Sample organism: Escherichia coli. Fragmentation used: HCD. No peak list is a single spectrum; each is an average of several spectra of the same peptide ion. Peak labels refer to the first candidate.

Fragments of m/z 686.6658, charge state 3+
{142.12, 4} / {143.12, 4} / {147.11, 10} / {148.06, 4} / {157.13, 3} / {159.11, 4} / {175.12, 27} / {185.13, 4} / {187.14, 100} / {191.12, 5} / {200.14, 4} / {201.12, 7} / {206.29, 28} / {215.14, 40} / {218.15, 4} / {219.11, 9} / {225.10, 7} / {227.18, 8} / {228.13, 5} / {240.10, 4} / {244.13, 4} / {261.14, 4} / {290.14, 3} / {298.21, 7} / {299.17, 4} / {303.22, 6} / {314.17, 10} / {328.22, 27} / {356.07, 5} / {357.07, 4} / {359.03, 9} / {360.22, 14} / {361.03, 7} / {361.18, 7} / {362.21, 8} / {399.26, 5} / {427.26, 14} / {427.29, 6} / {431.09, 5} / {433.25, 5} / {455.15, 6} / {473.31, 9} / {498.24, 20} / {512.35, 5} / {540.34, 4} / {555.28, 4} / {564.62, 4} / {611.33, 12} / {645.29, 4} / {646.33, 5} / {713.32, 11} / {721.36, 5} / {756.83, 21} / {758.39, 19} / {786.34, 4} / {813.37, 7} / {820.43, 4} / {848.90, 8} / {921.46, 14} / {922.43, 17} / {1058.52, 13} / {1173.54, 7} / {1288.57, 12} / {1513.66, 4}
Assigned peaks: [(175.12, "y1 +R"), (290.14, "y2 +D"), (361.18, "y3 +A"), (498.24, "y4 +H"), (611.33, "y5 +I"), (758.39, "y6 +F"), (921.46, "y7 +Y"), (1058.52, "y8 +H"), (1173.54, "y9 +D"), (1288.57, "y10 +D"), (713.32, "y11²⁺ +H"), (756.83, "y12²⁺ +S"), (813.37, "y13²⁺ +I"), (848.90, "y14²⁺ +A"), (922.43, "y15²⁺ +F"), (215.14, "b2 +TI"), (362.21, "b3 +F"), (433.25, "b4 +A"), (187.14, "a2"), (157.13, "internal AI-CO"), (185.13, "internal AI"), (191.12, "internal FA-CO"), (201.12, "internal IS"), (219.11, "internal FA"), (225.10, "internal SH"), (455.15, "internal SHDD")]
Top candidate: TIFAISHDDHYFIHADR
Confidence: near certain, 99%
Close rivals: none
Modifications: none
Elemental formula: C94H132N26O27
Monoisotopic mass: 2056.9755 Da
Share of listed intensity explained: 60%
Protein match: ABC transporter ATP-binding/permease protein YojI (yojI, P33941)
Organism: Escherichia coli
Order not fixed by the main ion series: T1-I2